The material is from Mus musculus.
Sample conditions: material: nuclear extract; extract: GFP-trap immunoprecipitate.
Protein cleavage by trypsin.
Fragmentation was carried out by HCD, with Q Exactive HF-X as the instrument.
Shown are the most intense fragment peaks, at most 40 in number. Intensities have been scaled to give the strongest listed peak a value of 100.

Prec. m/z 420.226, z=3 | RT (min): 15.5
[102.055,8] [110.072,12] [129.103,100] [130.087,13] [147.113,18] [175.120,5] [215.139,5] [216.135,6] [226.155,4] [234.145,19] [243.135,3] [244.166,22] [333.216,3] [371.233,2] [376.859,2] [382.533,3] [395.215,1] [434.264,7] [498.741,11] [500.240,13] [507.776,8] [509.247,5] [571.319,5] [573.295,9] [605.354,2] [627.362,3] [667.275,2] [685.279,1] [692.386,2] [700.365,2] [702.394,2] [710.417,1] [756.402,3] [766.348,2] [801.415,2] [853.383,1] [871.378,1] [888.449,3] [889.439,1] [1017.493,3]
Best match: LKESTEHTVSK
Est. probability: 0.99
Close rivals: nothing close
Modifications: none; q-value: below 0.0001; From protein: Chromosome-associated kinesin KIF4 (Kif4, P33174); Protein positions: 626-636; Order not shown by the fragments: none
Assignments:
[102.055,8] [immonium E] [110.072,12] [immonium H] [129.103,100] [y1-H2O] [130.087,13] [y1-NH3] [147.113,18] [y1] [175.120,5] [unknown] [215.139,5] [unknown] [216.135,6] [y2-H2O] [226.155,4] [unknown] [234.145,19] [y2] [243.135,3] [unknown] [244.166,22] [unknown] [333.216,3] [y3] [371.233,2] [b3] [376.859,2] [unknown] [382.533,3] [y10+++] [395.215,1] [unknown] [434.264,7] [y4] [498.741,11] [unknown] [500.240,13] [y9-H2O++] [507.776,8] [unknown] [509.247,5] [y9++] [571.319,5] [y5] [573.295,9] [y10++] [605.354,2] [unknown] [627.362,3] [unknown] [667.275,2] [unknown] [685.279,1] [unknown] [692.386,2] [unknown] [700.365,2] [y6] [702.394,2] [unknown] [710.417,1] [unknown] [756.402,3] [unknown] [766.348,2] [unknown] [801.415,2] [y7] [853.383,1] [unknown] [871.378,1] [unknown] [888.449,3] [y8] [889.439,1] [unknown] [1017.493,3] [y9]